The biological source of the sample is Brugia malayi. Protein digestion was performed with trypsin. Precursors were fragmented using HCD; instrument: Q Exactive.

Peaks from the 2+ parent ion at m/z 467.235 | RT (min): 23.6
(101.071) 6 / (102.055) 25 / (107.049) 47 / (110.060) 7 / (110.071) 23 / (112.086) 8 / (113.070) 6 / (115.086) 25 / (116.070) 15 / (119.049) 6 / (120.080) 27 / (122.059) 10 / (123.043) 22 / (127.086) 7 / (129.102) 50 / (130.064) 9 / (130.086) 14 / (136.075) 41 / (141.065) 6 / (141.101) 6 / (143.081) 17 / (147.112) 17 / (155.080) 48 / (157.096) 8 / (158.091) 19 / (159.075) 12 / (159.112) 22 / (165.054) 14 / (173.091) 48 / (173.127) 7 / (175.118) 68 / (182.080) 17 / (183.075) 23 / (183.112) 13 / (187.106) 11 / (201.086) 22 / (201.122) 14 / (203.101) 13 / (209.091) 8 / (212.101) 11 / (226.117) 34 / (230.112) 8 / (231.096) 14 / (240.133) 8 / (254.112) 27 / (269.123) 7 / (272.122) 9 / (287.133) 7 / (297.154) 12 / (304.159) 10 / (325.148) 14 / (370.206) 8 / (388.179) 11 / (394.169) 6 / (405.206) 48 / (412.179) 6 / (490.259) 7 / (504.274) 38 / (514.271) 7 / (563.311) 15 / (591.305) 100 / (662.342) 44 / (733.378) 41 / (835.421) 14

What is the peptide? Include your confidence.
EAAASVTER
Estimated confidence: 0.99

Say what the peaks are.
102.055 → a1
112.086 → Imm-R-NH3
115.086 → internal-AA-CO
141.065 → internal-AS-H2O
143.081 → internal-AA
158.091 → y1-NH3
159.075 → internal-AS
159.112 → internal-SV-CO
173.091 → a2
173.127 → internal-VT-CO
175.118 → y1
183.075 → b2-H2O
183.112 → internal-VT-H2O
187.106 → internal-SV
201.086 → b2
201.122 → internal-VT
203.101 → internal-TE-CO
212.101 → internal-AAS-H2O
230.112 → internal-AAS
231.096 → internal-TE
254.112 → b3-H2O
272.122 → b3
287.133 → y2-NH3
304.159 → y2
325.148 → b4-H2O
388.179 → y3-NH3
405.206 → y3
412.179 → b5-H2O
504.274 → y4
591.305 → y5
662.342 → y6
733.378 → y7